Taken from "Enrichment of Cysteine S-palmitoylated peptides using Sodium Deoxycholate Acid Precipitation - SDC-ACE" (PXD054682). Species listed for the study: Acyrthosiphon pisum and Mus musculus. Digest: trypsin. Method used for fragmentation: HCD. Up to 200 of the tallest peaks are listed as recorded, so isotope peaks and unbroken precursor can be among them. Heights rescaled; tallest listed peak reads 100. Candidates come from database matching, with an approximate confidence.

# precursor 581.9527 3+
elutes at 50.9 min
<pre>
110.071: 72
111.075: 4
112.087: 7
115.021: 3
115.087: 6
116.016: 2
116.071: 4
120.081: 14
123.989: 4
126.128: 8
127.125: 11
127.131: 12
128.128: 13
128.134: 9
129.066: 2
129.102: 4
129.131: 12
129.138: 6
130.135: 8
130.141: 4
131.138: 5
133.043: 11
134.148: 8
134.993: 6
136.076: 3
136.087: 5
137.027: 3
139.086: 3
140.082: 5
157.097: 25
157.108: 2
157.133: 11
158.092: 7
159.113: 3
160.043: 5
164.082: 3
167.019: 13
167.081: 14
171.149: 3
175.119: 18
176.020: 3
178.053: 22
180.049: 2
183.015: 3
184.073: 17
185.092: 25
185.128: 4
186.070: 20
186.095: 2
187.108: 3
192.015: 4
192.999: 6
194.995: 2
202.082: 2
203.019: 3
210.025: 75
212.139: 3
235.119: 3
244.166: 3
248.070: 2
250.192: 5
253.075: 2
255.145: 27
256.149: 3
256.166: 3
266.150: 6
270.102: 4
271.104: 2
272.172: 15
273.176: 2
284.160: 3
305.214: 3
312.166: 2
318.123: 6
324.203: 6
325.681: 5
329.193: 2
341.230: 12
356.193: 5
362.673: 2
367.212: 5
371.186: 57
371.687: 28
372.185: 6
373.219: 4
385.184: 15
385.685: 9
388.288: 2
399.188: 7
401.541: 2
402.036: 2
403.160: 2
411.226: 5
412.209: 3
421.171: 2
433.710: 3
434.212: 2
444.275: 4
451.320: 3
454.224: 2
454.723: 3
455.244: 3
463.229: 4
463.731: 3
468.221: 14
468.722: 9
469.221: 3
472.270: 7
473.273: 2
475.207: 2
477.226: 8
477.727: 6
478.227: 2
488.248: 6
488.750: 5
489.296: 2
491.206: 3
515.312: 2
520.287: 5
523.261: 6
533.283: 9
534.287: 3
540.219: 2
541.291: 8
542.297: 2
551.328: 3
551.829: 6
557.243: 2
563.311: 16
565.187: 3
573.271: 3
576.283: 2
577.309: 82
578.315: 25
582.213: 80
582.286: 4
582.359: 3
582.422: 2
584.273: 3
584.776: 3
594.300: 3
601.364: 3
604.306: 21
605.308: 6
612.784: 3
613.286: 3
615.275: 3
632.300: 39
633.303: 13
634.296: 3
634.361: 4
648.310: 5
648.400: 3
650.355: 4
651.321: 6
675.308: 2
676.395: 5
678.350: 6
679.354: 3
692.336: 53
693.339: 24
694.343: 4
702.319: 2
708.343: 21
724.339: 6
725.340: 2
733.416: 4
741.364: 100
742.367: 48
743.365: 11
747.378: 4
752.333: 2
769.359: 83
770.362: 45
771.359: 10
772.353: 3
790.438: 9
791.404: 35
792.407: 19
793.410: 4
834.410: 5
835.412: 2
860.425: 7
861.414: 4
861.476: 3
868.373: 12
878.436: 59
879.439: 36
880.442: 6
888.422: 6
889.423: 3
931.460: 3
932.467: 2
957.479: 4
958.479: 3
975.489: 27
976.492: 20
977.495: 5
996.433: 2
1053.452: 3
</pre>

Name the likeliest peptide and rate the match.
1) ALRMC[Carbamidomethyl]HPSVDGFTPR [99%]

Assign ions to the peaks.
a6 at 741.364, b6 at 769.359, y5 at 577.309, immonium H at 110.071, y8 at 878.436, y6 at 692.336, a6 M+1 at 742.367, b6 M+1 at 770.362, b5 at 632.300, y8 M+1 at 879.439, y7 at 791.404, y9 at 975.489, y2-NH3 at 255.145, y5 M+1 at 578.315, int(PS-CO) at 157.097, int(PS) at 185.092, y6 M+1 at 693.339, a5 at 604.306, y9 M+1 at 976.492, y7 M+1 at 792.407, y1 at 175.119, y2 at 272.172, b6^2 at 385.184, int(PS-H2O) at 167.081, b8-H2O^2 at 468.221, immonium F at 120.081, b5 M+1 at 633.303, b3 at 341.230, a2 at 157.133, a6 M+2 at 743.365, immonium C(cam) at 133.043, b6 M+2 at 771.359, b8-H2O^2 M+1 at 468.722, b6^2 M+1 at 385.685, b8^2 at 477.226, immonium R-NH3 at 112.087, b4 at 472.270, y8-H2O at 860.425, y1-NH3 at 158.092, int(PSVD) at 399.188, b3-NH3 at 324.203, y9^2 at 488.248, y8 M+2 at 880.442, b8^2 M+1 at 477.727, a5 M+1 at 605.308, int(PSV-H2O) at 266.150, y3-NH3 at 356.193, y9^2 M+1 at 488.750, y4 at 520.287, y9 M+2 at 977.495, y3 at 373.219, y9-H2O at 957.479, y7 M+2 at 793.410, y6 M+2 at 694.343, a4 at 444.275, y8-NH3 at 861.414, immonium H M+1 at 111.075, b2 at 185.128, int(SV-CO) at 159.113, y9-H2O M+1 at 958.479, b10^2 M+1 at 584.776, y2-NH3 M+1 at 256.149, b11^2 at 612.784, int(HP) at 235.119, int(PSV) at 284.160, b7^2 at 433.710, b4-NH3 at 455.244, b10^2 at 584.273, b11^2 M+1 at 613.286, b8-H2O^2 M+2 at 469.221, int(SV) at 187.108, b5-NH3 at 615.275, y6-NH3 at 675.308, y2 M+1 at 273.176, b4 M+1 at 473.273, b6-NH3 at 752.333, int(PS) M+1 at 186.095, int(DGFT) at 421.171, y12^2 at 702.319, b8^2 M+2 at 478.227, y1-H2O at 157.108, b7^2 M+1 at 434.212

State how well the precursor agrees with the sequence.
The calculated value is m/z 581.9521, and the resulting error is +1.0 ppm.

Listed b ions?
b2, b3, b4, b5, b6, b7, b8, b10 and b11.

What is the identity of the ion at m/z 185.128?
m/z 185.128 is labelled b2, which refers to the first 2 residues (AL), charge 1+.